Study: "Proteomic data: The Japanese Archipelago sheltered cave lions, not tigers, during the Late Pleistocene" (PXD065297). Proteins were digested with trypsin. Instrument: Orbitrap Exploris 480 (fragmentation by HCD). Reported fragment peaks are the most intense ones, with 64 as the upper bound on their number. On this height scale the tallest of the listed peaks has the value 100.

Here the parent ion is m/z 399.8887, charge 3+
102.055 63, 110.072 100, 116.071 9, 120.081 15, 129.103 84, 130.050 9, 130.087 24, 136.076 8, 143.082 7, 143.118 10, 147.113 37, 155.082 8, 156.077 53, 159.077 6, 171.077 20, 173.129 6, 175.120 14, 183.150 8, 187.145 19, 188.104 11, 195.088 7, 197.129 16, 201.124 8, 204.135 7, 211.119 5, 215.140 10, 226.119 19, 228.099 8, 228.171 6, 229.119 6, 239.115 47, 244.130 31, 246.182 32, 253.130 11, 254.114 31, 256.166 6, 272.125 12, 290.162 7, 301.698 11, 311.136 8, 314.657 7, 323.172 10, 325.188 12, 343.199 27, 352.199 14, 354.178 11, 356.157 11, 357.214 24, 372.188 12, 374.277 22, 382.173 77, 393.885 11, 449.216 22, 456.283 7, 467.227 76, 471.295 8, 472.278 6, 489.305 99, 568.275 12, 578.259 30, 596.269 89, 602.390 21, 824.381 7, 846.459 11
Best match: HTLN(+0.98)Q(+0.98)IDKVK (prob. 0.99)
Formula: C52H88N14O18; Theoretical neutral mass: 1196.6401 Da; Precursor error: +3.5 ppm; Measured neutral mass: 1196.644 Da; Residues the ladder does not order: H1-T2
Assignments:
102.055 63 [?], 110.072 100 [immonium H], 116.071 9 [?], 120.081 15 [?], 129.103 84 [y1-H2O], 130.050 9 [?], 130.087 24 [y1-NH3], 136.076 8 [?], 143.082 7 [?], 143.118 10 [?], 147.113 37 [y1], 155.082 8 [?], 156.077 53 [?], 159.077 6 [?], 171.077 20 [?], 173.129 6 [?], 175.120 14 [?], 183.150 8 [?], 187.145 19 [internal TL-CO], 188.104 11 [?], 195.088 7 [?], 197.129 16 [internal TL-H2O], 201.124 8 [internal LN(+0.98)-CO], 204.135 7 [?], 211.119 5 [a2], 215.140 10 [internal TL], 226.119 19 [?], 228.099 8 [?], 228.171 6 [y2-H2O], 229.119 6 [internal LN(+0.98)], 239.115 47 [b2], 244.130 31 [internal DK], 246.182 32 [y2], 253.130 11 [?], 254.114 31 [?], 256.166 6 [?], 272.125 12 [?], 290.162 7 [?], 301.698 11 [y5²⁺], 311.136 8 [?], 314.657 7 [?], 323.172 10 [?], 325.188 12 [?], 343.199 27 [internal DKV], 352.199 14 [b3], 354.178 11 [?], 356.157 11 [?], 357.214 24 [y6-H2O²⁺], 372.188 12 [?], 374.277 22 [y3], 382.173 77 [?], 393.885 11 [prec-H2O³⁺], 449.216 22 [b4-H2O], 456.283 7 [internal IDKV], 467.227 76 [b4], 471.295 8 [y4-H2O], 472.278 6 [y4-NH3], 489.305 99 [y4], 568.275 12 [a5], 578.259 30 [b5-H2O], 596.269 89 [b5], 602.390 21 [y5], 824.381 7 [b7], 846.459 11 [y7]